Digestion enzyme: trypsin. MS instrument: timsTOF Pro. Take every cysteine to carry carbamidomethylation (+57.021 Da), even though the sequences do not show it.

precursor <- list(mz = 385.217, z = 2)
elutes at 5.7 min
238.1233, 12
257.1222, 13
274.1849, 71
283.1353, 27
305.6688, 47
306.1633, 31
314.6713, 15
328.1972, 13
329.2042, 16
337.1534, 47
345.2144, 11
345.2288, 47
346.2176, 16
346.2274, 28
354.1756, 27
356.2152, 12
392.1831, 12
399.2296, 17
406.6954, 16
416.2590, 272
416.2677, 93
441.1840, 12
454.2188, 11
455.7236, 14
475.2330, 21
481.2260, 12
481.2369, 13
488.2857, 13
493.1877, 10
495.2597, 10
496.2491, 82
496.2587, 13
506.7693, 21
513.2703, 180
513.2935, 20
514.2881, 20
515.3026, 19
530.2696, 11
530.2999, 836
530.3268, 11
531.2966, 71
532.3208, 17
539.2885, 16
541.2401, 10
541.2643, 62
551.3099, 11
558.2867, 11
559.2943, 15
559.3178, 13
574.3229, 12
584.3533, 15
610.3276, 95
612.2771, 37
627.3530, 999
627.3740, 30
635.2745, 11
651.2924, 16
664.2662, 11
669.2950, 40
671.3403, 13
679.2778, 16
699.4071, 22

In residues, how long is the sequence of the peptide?
8 amino acid residues.

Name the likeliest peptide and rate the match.
1) AAPNAAVR [near certain, 99%]

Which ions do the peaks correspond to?
627.3530 is y6, 530.2999 is y5, 416.2590 is y4, 513.2703 is y5-NH3, 610.3276 is y6-NH3, 496.2491 is b6, 274.1849 is y2, 337.1534 is b4-NH3, 305.6688 is y6-NH3 2+, 354.1756 is b4, 399.2296 is y4-NH3, 328.1972 is y3-NH3, 257.1222 is int(NAA)

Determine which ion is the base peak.
m/z 627.3530 is y6: the last 6 residues (PNAAVR), charge 1+.

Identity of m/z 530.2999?
The ion at m/z 530.2999 is y5, corresponding to the last 5 residues (NAAVR), charge 1+.